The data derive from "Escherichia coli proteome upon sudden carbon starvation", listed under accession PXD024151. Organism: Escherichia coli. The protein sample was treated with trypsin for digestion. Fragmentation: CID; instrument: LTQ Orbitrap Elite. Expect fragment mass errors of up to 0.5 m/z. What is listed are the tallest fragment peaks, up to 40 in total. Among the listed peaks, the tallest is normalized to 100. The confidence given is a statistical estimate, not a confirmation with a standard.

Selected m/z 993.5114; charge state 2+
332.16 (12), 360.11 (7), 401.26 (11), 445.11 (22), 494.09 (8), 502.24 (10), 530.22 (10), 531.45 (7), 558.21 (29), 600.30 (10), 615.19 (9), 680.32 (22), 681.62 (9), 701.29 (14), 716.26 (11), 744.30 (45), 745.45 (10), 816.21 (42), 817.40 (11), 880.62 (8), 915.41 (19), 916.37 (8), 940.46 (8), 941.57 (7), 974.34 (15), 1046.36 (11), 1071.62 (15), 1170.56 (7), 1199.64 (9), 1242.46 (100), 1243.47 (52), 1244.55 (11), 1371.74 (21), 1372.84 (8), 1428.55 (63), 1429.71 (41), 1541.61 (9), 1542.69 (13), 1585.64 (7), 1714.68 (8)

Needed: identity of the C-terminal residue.
It is arginine (R).

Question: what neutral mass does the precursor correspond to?
(m/z − 1.00728) × 2 = 1985.008 Da.

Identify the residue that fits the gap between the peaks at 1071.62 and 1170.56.
A difference of 98.94 is observed; it matches valine (V), residue mass 99.07.

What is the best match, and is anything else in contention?
  LLM[+15.9949]AIGEPVMVDTAQEPR	firm, 99%

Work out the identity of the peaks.
401.26 → y3
445.11 → b4
530.22 → a5
558.21 → b5
600.30 → y5
615.19 → b6
701.29 → y6
716.26 → a7
744.30 → b7
745.45 → b7 isotope
816.21 → y7
817.40 → y7 isotope
880.62 → y16²⁺
915.41 → y8
916.37 → y8 isotope
940.46 → b9
1046.36 → y9
1071.62 → b10
1170.56 → b11
1242.46 → y11
1243.47 → y11 isotope
1371.74 → y12
1372.84 → y12 isotope
1428.55 → y13
1429.71 → y13 isotope
1541.61 → y14
1585.64 → b15
1714.68 → b16

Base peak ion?
The signal at m/z 1242.46 corresponds to y11, namely the last 11 residues (PVMVDTAQEPR), charge 1+.